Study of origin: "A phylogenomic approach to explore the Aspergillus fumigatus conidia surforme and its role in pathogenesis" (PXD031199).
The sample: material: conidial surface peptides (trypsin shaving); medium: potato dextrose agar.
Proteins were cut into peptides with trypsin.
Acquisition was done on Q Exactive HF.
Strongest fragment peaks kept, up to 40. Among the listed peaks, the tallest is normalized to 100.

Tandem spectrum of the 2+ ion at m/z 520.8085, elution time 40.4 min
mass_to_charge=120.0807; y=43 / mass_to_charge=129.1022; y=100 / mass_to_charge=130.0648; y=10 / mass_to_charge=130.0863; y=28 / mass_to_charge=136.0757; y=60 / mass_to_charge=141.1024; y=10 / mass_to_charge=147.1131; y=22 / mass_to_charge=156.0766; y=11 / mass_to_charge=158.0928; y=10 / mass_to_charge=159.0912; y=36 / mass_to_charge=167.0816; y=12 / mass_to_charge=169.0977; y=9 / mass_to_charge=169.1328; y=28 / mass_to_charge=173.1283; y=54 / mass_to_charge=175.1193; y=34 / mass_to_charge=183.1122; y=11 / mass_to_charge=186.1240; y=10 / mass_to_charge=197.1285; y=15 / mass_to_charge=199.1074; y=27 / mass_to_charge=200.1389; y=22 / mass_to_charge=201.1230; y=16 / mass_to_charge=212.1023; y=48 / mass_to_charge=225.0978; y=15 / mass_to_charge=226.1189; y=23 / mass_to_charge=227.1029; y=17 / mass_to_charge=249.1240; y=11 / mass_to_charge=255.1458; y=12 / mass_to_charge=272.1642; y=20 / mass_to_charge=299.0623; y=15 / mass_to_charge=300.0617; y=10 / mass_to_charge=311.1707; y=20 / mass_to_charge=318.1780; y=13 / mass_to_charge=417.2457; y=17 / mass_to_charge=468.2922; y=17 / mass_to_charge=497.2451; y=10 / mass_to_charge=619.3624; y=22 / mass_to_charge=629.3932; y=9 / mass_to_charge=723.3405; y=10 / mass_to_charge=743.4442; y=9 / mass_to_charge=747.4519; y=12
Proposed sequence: TVPNVLVNGK (almost certain, 99%)
Monoisotopic mass: 1039.6026 Da | Explained intensity: 35% | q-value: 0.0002 | Observed mass: 1039.602 Da | Residues whose order the peaks leave open: T1-V2, V5-L6, N8-G9
Assigned peaks:
mass_to_charge=120.0807; y=43; id=unassigned / mass_to_charge=129.1022; y=100; id=y1-H2O / mass_to_charge=130.0648; y=10; id=unassigned / mass_to_charge=130.0863; y=28; id=y1-NH3 / mass_to_charge=136.0757; y=60; id=unassigned / mass_to_charge=141.1024; y=10; id=unassigned / mass_to_charge=147.1131; y=22; id=y1 / mass_to_charge=156.0766; y=11; id=unassigned / mass_to_charge=158.0928; y=10; id=unassigned / mass_to_charge=159.0912; y=36; id=unassigned / mass_to_charge=167.0816; y=12; id=unassigned / mass_to_charge=169.0977; y=9; id=unassigned / mass_to_charge=169.1328; y=28; id=unassigned / mass_to_charge=173.1283; y=54; id=a2 / mass_to_charge=175.1193; y=34; id=unassigned / mass_to_charge=183.1122; y=11; id=b2-H2O / mass_to_charge=186.1240; y=10; id=y2-H2O / mass_to_charge=197.1285; y=15; id=unassigned / mass_to_charge=199.1074; y=27; id=unassigned / mass_to_charge=200.1389; y=22; id=unassigned / mass_to_charge=201.1230; y=16; id=b2 / mass_to_charge=212.1023; y=48; id=unassigned / mass_to_charge=225.0978; y=15; id=unassigned / mass_to_charge=226.1189; y=23; id=unassigned / mass_to_charge=227.1029; y=17; id=unassigned / mass_to_charge=249.1240; y=11; id=unassigned / mass_to_charge=255.1458; y=12; id=unassigned / mass_to_charge=272.1642; y=20; id=unassigned / mass_to_charge=299.0623; y=15; id=unassigned / mass_to_charge=300.0617; y=10; id=unassigned / mass_to_charge=311.1707; y=20; id=internal VPN / mass_to_charge=318.1780; y=13; id=y3 / mass_to_charge=417.2457; y=17; id=y4 / mass_to_charge=468.2922; y=17; id=unassigned / mass_to_charge=497.2451; y=10; id=unassigned / mass_to_charge=619.3624; y=22; id=unassigned / mass_to_charge=629.3932; y=9; id=y6 / mass_to_charge=723.3405; y=10; id=unassigned / mass_to_charge=743.4442; y=9; id=y7 / mass_to_charge=747.4519; y=12; id=unassigned